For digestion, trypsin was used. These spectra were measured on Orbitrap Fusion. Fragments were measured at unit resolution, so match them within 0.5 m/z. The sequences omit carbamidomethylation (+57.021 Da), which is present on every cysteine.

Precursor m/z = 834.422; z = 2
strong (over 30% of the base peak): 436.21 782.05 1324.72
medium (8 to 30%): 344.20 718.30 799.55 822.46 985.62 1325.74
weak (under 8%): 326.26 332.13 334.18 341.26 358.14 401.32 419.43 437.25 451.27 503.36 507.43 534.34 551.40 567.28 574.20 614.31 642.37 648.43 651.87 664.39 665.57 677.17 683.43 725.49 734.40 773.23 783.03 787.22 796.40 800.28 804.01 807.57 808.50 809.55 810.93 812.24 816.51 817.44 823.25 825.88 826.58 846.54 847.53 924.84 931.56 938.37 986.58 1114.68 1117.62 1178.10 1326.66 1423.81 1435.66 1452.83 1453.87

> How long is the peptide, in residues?
15 amino acid residues.

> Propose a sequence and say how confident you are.
SKQPLEYPSAGSTFR
Estimated confidence: confident

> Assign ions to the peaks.
b3-H2O	326.26
b3	344.20
y5	567.28
b6	683.43
y13-H2O++ or y13-NH3++	718.30
y7	725.49
y14-H2O++	782.05
y8	822.46
b7	846.54
y9	985.62
y9 13C	986.58
y10	1114.68
y12	1324.72
y12 13C	1325.74
y13-NH3	1435.66

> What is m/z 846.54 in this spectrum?
That's b7 at m/z 846.54, in other words the first 7 residues (SKQPLEY), charge 1+.

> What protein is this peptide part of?
UDP-N-acetylenolpyruvoylglucosamine reductase (murB, A0AAC9QVK2), residues 215 to 229.

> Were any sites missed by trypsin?
The count is 1, after K2.